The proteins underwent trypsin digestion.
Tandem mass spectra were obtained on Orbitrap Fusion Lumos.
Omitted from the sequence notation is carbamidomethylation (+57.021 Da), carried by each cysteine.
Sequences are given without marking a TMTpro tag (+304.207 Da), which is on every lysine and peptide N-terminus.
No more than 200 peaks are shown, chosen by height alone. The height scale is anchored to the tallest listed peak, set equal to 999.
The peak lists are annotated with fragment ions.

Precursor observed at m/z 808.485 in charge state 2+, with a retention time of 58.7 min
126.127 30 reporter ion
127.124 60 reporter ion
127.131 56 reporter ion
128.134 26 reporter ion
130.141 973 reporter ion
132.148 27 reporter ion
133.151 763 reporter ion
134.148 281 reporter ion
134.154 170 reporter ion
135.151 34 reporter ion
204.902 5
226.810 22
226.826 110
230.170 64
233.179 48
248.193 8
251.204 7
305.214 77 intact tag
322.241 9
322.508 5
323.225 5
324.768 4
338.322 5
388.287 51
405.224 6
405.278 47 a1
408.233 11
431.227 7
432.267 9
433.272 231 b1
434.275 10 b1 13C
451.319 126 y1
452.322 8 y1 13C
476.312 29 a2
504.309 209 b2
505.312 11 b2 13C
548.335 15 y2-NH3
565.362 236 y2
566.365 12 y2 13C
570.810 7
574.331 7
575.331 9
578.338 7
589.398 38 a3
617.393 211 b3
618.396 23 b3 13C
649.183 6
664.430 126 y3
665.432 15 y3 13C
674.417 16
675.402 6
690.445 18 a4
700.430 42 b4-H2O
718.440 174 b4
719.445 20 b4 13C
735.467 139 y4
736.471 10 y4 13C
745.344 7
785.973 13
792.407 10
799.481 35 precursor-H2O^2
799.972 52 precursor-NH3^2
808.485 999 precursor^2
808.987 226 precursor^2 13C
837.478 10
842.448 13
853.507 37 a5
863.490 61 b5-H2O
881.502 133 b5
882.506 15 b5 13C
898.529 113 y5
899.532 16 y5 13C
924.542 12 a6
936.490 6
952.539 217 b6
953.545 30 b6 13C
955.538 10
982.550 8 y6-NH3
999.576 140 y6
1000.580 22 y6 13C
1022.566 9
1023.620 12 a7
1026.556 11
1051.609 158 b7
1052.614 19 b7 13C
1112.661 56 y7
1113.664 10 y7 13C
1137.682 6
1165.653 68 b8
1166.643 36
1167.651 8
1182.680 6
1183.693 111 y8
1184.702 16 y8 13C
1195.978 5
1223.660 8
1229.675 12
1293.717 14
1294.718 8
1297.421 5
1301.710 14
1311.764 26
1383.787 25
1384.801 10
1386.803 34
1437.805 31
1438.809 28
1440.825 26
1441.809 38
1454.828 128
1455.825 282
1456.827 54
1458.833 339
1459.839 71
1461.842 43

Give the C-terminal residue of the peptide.
Lysine, written K.

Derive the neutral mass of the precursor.
1614.955 Da. Working: subtract the proton mass 1.00728 from the m/z, then multiply by 2.

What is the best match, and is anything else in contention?
QALTYAVNK (confidence 99%)

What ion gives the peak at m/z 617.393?
It is b3 at m/z 617.393: the first 3 residues (QAL), charge 1+.